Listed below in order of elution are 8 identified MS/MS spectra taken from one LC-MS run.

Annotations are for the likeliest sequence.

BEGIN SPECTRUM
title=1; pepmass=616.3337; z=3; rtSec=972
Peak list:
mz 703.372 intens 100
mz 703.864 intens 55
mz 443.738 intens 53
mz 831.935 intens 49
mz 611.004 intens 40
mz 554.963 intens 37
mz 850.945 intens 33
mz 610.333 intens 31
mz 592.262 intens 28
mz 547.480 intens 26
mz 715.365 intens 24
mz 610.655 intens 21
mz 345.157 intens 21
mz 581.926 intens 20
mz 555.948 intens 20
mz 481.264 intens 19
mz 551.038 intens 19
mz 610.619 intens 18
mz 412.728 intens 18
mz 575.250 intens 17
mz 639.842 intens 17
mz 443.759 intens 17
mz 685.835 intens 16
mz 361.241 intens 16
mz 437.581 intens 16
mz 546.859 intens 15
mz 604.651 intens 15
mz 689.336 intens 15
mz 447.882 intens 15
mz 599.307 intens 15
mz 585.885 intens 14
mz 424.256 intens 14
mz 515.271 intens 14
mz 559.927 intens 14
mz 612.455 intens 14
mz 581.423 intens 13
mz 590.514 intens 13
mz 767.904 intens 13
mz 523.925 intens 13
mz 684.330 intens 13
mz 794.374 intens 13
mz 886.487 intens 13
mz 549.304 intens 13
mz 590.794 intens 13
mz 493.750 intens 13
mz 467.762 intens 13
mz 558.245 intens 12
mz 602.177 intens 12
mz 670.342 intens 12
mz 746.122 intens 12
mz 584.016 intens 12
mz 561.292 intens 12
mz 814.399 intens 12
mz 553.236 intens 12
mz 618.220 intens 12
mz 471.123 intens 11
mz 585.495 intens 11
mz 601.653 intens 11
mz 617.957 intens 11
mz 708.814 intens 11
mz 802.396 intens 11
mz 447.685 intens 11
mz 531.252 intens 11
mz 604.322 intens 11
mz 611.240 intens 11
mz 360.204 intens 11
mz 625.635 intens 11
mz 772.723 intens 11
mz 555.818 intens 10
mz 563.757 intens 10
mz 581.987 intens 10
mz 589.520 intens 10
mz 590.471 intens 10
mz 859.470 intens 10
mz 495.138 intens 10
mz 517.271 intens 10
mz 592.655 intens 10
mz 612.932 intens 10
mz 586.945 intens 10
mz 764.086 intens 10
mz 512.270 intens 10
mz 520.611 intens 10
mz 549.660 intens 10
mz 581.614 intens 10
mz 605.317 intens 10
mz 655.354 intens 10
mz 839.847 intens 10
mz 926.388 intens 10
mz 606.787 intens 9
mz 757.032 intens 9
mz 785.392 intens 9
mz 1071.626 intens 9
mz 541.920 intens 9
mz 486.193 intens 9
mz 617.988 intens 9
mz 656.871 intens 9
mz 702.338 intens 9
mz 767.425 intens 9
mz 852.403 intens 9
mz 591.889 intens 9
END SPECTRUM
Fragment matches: y3 +TLK at 361.24, y8 at 886.49, y8²⁺ at 443.74, y9²⁺ +H at 512.27, y12²⁺ +PER at 703.37, y13²⁺ +K at 767.43, y14²⁺ +E at 831.94, y14³⁺ at 554.96, y15³⁺ +L at 592.66, b7²⁺ at 412.73, b8²⁺ +H at 481.26, b12²⁺ at 715.37, b15²⁺ +GTL at 850.95, b4-H2O at 424.26, b10-H2O²⁺ at 549.30, b14-H2O²⁺ at 785.39, p-H2O³⁺ at 610.33, p-NH3³⁺ at 610.66
Candidate: ALEKPERHPGWQGTLK, probability 0.99
Formula: C83H131N25O23
Monoisotopic mass: 1845.9850 Da
Matched intensity: 30%
Source protein: Bile salt-activated lipase (CEL, P30122)

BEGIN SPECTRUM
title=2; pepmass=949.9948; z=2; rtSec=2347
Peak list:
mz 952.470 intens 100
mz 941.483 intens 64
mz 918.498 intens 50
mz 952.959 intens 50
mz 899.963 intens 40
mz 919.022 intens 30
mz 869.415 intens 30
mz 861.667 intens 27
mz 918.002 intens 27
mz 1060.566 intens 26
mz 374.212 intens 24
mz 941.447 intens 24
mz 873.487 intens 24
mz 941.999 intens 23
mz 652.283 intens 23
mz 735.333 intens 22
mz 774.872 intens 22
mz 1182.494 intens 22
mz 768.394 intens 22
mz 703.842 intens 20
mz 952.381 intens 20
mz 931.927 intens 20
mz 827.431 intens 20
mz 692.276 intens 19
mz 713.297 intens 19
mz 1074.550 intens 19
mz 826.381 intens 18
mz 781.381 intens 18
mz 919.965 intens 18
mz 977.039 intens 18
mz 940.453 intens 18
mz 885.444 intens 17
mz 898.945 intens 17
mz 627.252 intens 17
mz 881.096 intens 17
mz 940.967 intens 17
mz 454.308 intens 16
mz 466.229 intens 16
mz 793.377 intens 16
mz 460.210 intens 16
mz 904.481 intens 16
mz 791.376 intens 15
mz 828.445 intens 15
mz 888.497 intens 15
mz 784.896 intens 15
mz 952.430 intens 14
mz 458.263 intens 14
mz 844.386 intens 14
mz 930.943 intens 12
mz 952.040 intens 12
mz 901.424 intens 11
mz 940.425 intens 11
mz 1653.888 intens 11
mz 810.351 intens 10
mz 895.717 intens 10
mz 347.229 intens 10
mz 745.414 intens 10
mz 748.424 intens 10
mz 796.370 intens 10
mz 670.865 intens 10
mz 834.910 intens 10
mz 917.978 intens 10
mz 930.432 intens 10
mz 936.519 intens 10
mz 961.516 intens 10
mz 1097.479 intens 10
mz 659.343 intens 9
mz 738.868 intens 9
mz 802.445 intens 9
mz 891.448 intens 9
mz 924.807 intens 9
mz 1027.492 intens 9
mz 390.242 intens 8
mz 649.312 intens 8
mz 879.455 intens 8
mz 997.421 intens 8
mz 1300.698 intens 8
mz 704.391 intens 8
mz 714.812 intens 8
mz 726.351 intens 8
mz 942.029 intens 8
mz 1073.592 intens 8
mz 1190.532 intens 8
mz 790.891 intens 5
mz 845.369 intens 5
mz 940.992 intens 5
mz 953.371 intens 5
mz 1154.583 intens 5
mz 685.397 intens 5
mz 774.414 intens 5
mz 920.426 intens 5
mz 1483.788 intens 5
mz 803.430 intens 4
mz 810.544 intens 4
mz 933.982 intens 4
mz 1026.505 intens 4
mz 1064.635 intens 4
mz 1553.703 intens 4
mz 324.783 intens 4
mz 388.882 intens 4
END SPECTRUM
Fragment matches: y6 at 745.41, y8 +GA at 873.49, y10 +IS at 1073.59, y12 +NL at 1300.70, b6 at 713.30, b7 +L at 826.38, b9 +IS at 1026.51, b11 +GA at 1154.58, y14-H2O²⁺ at 774.41, p-H2O²⁺ at 940.99, p-NH3²⁺ at 941.48
Candidate: M[+15.9949]VSQHNLISGATLINER, probability 0.90
Formula: C79H135N25O27S
Monoisotopic mass: 1897.9680 Da
Matched intensity: 11%
Source protein: Haptoglobin (HP, Q2TBU0)

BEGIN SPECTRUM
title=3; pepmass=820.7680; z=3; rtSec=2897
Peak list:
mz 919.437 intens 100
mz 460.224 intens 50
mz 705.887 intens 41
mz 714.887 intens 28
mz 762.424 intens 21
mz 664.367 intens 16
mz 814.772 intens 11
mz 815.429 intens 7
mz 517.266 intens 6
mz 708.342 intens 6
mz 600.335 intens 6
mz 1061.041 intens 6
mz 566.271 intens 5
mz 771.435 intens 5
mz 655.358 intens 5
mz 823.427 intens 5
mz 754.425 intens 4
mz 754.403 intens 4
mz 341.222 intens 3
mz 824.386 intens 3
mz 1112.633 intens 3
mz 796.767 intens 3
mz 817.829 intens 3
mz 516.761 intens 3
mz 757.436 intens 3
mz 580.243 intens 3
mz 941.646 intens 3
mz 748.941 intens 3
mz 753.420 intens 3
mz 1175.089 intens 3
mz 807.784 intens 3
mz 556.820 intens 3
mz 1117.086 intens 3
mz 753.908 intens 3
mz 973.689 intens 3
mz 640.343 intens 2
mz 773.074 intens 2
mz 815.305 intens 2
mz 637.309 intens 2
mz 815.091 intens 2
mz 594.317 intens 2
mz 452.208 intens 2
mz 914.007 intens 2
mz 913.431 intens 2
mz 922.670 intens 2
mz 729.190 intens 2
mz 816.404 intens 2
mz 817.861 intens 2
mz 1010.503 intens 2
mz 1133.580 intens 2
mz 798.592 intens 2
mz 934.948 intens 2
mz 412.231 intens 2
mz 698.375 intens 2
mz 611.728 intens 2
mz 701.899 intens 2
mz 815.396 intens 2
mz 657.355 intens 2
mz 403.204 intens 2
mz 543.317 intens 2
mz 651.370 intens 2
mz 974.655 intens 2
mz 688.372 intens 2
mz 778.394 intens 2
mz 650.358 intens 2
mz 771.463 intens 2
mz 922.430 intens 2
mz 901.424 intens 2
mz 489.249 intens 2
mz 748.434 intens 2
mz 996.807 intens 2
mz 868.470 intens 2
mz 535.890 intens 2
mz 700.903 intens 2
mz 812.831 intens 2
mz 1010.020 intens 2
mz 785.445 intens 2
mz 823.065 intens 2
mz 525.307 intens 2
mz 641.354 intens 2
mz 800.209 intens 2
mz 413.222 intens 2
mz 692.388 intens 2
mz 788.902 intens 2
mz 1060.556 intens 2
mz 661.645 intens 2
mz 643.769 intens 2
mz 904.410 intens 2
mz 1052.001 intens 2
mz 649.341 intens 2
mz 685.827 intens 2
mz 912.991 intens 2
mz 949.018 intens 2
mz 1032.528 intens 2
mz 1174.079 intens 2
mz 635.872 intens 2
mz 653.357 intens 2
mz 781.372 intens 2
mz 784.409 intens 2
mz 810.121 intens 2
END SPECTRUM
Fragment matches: y3 +NNR at 403.20, y4 +Y at 566.27, y5 +A at 637.31, y6 +A at 708.34, y8 +PN at 919.44, y8²⁺ at 460.22, y9 +L at 1032.53, y9²⁺ at 516.76, y10 +T at 1133.58, y14²⁺ at 788.90, y18²⁺ at 1010.02, y19²⁺ +T at 1060.56, y20²⁺ +L at 1117.09, b3 +INL at 341.22, b5 +TT at 543.32, b6 +N at 657.36, b7 +K at 785.45, b10 +VDL at 1112.63, b10²⁺ at 556.82, b11²⁺ +S at 600.34, b12²⁺ +Q at 664.37, b13²⁺ +T at 714.89, b14²⁺ +L at 771.44, b5-H2O at 525.31, b6-NH3 at 640.34, b12-H2O²⁺ at 655.36, b13-H2O²⁺ at 705.89, b14-H2O²⁺ at 762.42, b16-NH3²⁺ at 868.47, p-H2O³⁺ at 814.77, p-NH3³⁺ at 815.09, p-NH3³⁺ iso1 at 815.43
Candidate: INLTTNKVDLSQTLPNAAYNNR, probability 0.99
Formula: C105H174N32O36
Monoisotopic mass: 2459.2769 Da
Matched intensity: 69%
Source protein: Olfactomedin 4 (OLFM4, F1MVJ8)

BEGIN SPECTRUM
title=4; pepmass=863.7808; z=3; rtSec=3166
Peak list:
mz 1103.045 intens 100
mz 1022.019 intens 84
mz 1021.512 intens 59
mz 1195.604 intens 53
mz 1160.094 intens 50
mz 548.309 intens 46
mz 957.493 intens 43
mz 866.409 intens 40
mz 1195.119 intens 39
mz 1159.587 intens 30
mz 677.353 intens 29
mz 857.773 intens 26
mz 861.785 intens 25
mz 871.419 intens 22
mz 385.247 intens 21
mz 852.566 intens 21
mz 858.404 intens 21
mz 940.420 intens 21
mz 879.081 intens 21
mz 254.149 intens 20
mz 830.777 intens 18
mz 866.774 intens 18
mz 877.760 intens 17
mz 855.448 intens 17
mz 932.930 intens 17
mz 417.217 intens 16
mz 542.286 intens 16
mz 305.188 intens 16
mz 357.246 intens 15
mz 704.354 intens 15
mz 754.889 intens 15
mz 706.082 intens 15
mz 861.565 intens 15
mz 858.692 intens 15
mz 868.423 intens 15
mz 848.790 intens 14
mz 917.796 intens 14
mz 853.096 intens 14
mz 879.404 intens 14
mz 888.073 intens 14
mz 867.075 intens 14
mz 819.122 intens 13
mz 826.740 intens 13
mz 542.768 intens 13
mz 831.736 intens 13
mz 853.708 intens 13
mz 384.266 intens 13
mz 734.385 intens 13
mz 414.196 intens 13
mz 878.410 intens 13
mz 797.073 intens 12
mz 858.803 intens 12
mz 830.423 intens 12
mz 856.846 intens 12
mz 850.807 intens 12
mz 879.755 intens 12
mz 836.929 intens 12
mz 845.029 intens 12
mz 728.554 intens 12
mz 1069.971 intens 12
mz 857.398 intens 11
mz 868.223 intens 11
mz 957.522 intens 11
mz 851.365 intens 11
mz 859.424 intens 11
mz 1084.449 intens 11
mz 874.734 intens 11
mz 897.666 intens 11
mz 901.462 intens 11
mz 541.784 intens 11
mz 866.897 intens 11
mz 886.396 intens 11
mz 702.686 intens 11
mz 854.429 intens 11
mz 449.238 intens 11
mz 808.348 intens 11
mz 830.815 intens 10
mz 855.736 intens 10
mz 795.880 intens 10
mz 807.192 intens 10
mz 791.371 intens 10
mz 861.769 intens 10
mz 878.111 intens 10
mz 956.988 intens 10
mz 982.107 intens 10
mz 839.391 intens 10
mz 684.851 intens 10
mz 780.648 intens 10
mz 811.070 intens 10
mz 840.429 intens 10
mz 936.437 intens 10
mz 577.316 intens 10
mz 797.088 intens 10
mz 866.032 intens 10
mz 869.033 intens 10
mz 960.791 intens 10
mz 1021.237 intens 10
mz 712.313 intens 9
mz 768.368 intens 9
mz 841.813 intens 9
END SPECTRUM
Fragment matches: y13²⁺ at 754.89, y17²⁺ at 956.99, y18²⁺ +E at 1021.51, y19²⁺ +Y at 1103.05, y20²⁺ +L at 1159.59, y21²⁺ +A at 1195.12, y21³⁺ at 797.07, b4 at 385.25, b5 +Y at 548.31, b6 +E at 677.35, b7 +G at 734.39, b3-H2O at 254.15, p-H2O³⁺ at 857.77, int TALY at 449.24, y18²⁺ iso1 at 1022.02, y20²⁺ iso1 at 1160.09
Candidate: VTALYEGFTVQNEANKYQLSVSK, probability 0.90
Formula: C116H181N29O38
Monoisotopic mass: 2588.3122 Da
Matched intensity: 32%
Source protein: Fibrinogen beta chain (FGB, P02676)

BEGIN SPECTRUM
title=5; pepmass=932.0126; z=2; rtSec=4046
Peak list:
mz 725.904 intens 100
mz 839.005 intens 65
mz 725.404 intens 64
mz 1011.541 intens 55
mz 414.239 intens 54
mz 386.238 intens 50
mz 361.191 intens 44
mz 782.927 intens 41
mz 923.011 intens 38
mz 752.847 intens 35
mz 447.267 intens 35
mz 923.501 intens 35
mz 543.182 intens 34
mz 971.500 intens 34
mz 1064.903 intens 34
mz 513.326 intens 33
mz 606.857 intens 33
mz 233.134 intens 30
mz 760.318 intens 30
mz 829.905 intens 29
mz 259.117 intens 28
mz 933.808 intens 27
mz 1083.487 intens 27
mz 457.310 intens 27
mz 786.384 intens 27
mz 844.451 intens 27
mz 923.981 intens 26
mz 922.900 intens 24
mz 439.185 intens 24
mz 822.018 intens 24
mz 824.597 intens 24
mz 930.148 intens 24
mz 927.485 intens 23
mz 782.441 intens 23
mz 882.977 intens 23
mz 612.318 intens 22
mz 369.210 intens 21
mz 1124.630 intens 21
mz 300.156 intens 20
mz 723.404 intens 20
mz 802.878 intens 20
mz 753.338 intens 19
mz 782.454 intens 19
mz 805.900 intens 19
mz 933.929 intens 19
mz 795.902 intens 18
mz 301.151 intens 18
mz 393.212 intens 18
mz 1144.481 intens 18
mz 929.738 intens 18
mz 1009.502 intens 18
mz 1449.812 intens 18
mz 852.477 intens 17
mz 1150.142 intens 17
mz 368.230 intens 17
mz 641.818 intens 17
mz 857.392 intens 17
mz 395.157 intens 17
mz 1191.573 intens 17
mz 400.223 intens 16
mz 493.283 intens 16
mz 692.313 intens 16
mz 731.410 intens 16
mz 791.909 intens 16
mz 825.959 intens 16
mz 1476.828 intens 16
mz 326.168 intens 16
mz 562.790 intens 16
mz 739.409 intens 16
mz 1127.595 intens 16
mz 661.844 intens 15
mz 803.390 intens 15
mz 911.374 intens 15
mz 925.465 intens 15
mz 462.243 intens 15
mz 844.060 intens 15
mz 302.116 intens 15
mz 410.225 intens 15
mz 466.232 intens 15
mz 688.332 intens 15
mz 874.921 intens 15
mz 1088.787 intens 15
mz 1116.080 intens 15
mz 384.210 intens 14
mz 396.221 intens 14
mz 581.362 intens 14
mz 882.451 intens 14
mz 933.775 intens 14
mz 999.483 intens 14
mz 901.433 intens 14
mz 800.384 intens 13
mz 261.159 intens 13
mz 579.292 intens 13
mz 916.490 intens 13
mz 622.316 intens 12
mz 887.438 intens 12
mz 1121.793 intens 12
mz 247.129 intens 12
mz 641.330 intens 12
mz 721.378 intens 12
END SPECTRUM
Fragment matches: y6 at 688.33, y9 +PIL at 1011.54, y10 +L at 1124.63, y13 +PEV at 1449.81, y13²⁺ at 725.40, b3 +VNS at 301.15, b4 +L at 414.24, b7 +PEV at 739.41, b8 +L at 852.48, b4-H2O at 396.22, b5-H2O at 493.28, b6-H2O at 622.32, b7-H2O at 721.38, p-H2O²⁺ at 923.01, p-NH3²⁺ at 923.50, y13²⁺ iso1 at 725.90
Candidate: VNSLPEVLPILNSNEPK, probability 0.90
Formula: C83H139N21O27
Monoisotopic mass: 1862.0149 Da
Matched intensity: 22%
Source protein: Integrin alpha-6 (ITGA6, E1BFQ6)

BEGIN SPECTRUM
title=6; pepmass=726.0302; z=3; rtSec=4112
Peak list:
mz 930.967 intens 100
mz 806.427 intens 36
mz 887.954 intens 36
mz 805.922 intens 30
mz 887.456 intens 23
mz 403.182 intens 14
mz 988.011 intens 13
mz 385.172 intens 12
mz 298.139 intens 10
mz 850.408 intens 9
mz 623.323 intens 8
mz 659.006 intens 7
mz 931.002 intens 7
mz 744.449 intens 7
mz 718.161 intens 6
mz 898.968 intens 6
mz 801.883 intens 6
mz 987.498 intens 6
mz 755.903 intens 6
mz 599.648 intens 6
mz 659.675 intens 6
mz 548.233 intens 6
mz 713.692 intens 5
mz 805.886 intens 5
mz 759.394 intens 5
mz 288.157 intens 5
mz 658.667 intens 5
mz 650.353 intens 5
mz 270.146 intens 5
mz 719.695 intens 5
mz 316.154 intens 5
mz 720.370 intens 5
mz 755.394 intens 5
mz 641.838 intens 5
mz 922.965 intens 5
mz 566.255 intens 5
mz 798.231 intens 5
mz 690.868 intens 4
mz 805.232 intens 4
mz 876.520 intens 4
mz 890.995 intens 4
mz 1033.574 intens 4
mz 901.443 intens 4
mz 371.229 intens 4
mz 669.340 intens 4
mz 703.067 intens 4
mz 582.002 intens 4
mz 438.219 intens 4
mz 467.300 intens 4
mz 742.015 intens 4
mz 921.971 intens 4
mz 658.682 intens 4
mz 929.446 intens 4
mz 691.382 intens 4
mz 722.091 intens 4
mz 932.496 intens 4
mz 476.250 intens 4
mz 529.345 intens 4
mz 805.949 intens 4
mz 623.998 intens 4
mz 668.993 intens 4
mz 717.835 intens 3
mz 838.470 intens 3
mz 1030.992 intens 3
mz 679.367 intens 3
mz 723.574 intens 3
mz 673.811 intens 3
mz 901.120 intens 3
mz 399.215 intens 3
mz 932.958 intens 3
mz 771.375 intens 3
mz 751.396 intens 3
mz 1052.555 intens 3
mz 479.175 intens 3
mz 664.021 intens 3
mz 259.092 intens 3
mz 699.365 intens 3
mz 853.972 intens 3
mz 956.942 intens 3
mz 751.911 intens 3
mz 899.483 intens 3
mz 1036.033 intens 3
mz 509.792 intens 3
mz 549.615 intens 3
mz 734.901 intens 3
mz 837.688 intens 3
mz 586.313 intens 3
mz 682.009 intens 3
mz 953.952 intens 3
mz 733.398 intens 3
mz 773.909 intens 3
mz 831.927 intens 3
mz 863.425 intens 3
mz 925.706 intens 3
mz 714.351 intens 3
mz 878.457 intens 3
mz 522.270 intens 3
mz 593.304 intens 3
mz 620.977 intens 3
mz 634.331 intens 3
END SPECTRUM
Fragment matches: y5 at 650.35, y7 +LI at 876.52, y10²⁺ +DFE at 634.33, y11²⁺ +L at 690.87, y12²⁺ +E at 755.39, y13²⁺ +T at 805.92, y14²⁺ +Y at 887.46, y15²⁺ +S at 930.97, y15³⁺ at 620.98, y16²⁺ +I at 987.50, b3 +DSI at 316.15, b4 +S at 403.18, b5 +Y at 566.26, b15²⁺ at 901.44, y14-H2O²⁺ at 878.46, y15-CH4SO²⁺ at 898.97, y15-H2O²⁺ at 921.97, b3-H2O at 298.14, b4-H2O at 385.17, b5-H2O at 548.23, b16-H2O²⁺ at 956.94, a3 at 288.16, y13²⁺ iso1 at 806.43, y14²⁺ iso1 at 887.95
Candidate: DSISYTELDFELIKM[+15.9949]EVK, probability 0.99
Formula: C97H154N20O34S
Monoisotopic mass: 2175.0657 Da
Matched intensity: 51%
Source protein: Olfactomedin 4 (OLFM4, F1MVJ8)

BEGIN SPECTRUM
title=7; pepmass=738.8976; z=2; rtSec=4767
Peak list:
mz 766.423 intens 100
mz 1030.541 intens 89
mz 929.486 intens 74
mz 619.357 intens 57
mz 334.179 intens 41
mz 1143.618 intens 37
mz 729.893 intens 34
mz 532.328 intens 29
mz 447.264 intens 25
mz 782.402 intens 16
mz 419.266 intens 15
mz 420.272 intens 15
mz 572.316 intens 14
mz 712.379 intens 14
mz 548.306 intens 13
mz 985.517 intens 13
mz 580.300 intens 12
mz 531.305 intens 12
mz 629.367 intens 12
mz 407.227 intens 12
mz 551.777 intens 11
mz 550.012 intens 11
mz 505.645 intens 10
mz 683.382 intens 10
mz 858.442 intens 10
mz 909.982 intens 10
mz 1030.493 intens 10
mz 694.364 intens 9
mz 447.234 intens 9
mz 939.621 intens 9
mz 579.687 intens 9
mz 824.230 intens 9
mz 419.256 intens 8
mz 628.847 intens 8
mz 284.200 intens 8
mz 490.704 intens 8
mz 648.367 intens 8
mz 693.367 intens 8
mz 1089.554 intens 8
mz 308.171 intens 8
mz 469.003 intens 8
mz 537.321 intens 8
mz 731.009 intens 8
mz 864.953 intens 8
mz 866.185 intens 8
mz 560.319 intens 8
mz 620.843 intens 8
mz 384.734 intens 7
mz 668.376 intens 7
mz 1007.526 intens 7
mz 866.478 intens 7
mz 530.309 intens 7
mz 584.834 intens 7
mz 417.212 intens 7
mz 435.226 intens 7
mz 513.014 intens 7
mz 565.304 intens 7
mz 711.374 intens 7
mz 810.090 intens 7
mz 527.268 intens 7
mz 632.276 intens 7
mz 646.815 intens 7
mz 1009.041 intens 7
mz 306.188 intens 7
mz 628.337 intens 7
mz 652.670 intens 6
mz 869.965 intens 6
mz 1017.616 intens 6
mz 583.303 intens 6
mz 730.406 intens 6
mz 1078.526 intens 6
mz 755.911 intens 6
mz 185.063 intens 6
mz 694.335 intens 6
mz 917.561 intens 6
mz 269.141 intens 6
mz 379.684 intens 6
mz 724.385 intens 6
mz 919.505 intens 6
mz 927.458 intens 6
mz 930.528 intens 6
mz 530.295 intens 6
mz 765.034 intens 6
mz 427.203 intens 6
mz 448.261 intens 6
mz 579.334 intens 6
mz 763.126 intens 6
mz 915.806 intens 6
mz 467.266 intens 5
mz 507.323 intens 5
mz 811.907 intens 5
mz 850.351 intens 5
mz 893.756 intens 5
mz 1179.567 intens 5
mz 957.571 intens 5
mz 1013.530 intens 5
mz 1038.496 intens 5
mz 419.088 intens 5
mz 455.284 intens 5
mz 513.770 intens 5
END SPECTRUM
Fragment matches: y4 at 532.33, y5 +S at 619.36, y6 +F at 766.42, y7 +Y at 929.49, y8 +T at 1030.54, y9 +L at 1143.62, y9²⁺ at 572.32, y10²⁺ +L at 628.85, b3 +YGL at 334.18, b4 +L at 447.26, b5 +T at 548.31, b6 +Y at 711.37, b7 +F at 858.44, y11-H2O²⁺ at 648.37, b5-H2O at 530.30, b6-H2O at 693.37, b8-H2O at 927.46, a4 at 419.27, a6 at 683.38, p-H2O²⁺ at 729.89, int GLL at 284.20
Candidate: YGLLTYFSPFLR, probability 0.99
Formula: C74H105N15O17
Monoisotopic mass: 1475.7813 Da
Matched intensity: 50%
Source protein: All-trans-retinol 13,14-reductase (RETSAT, E1BDK9)

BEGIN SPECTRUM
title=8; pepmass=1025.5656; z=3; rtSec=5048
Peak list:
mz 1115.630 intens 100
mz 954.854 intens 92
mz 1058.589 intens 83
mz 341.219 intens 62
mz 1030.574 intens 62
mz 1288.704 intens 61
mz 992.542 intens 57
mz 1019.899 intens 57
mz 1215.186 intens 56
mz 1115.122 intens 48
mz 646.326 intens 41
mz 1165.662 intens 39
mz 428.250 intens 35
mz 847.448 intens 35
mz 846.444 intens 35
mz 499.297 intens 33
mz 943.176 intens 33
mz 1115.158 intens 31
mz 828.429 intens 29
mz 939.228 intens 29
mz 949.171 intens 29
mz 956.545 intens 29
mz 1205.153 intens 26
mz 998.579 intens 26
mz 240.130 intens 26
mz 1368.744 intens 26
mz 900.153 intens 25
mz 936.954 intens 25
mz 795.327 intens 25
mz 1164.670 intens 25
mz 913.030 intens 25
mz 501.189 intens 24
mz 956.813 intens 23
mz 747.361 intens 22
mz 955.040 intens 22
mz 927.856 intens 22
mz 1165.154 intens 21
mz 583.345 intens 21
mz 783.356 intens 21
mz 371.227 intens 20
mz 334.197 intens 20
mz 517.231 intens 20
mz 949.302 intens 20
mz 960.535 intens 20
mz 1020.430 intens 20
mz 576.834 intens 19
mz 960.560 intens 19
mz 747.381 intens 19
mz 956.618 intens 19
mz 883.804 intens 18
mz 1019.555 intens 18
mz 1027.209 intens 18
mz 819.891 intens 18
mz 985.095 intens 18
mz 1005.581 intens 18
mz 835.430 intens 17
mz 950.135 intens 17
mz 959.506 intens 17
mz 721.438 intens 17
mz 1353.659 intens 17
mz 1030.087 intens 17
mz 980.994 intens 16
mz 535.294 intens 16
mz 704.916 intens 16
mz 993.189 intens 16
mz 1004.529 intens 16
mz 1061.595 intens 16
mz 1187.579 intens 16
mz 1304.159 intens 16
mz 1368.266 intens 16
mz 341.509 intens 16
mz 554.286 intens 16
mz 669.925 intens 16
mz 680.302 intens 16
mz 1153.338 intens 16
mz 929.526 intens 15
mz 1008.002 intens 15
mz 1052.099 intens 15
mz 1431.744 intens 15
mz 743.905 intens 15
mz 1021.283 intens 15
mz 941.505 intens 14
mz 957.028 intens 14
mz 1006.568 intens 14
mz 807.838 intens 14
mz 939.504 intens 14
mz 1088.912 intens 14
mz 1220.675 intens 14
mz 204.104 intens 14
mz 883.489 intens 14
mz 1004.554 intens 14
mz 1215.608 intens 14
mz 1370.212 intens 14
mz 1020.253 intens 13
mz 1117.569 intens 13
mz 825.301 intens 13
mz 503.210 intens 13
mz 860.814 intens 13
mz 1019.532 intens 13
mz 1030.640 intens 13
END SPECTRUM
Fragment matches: y12²⁺ at 669.93, y16²⁺ at 913.03, y17²⁺ +S at 956.55, y18²⁺ +F at 1030.09, y19²⁺ +G at 1058.59, y20²⁺ +I at 1115.12, y21²⁺ +V at 1164.67, y22²⁺ +T at 1215.19, y23²⁺ +M[+15.9949] at 1288.70, y26²⁺ +QSA at 1431.74, y26³⁺ at 954.85, y27³⁺ +L at 992.54, b3 +VLQ at 341.22, b4 +S at 428.25, b5 +A at 499.30, b6 +M[+15.9949] at 646.33, b7 +T at 747.36, b8 +V at 846.44, b9 +I at 959.51, b8-H2O at 828.43, b9-H2O at 941.51, p-H2O³⁺ at 1019.56, p-NH3³⁺ at 1019.90, int TVIG at 371.23, b8 iso1 at 847.45, y20²⁺ iso1 at 1115.63
Candidate: VLQSAM[+15.9949]TVIGFSDEEIRQVLEVAALVLK, probability 0.90
Formula: C137H232N34O43S
Monoisotopic mass: 3073.6733 Da
Matched intensity: 42%
Source protein: Unconventional myosin-Ia (MYO1A, P10568)

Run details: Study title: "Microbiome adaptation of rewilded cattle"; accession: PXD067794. The material is from Bos taurus. The study examines the gut microbiome of a herd of rewilded cattle foraging on forest plants, grasses and seaweeds, using metagenomics, metaproteomics and plant DNA sequencing. Faecal samples from one collection period were analysed by metaproteomics to see which forages are digested and how microbial functions look. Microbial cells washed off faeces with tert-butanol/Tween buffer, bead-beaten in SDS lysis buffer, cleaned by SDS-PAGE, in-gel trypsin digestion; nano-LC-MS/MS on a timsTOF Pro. Recorded for this sample: material: feces; setting: rewilded free-ranging herd, forest and coastal foraging; extract: microbial cell protein, in-gel tryptic digest. Proteolysis: trypsin. Run on timsTOF Pro.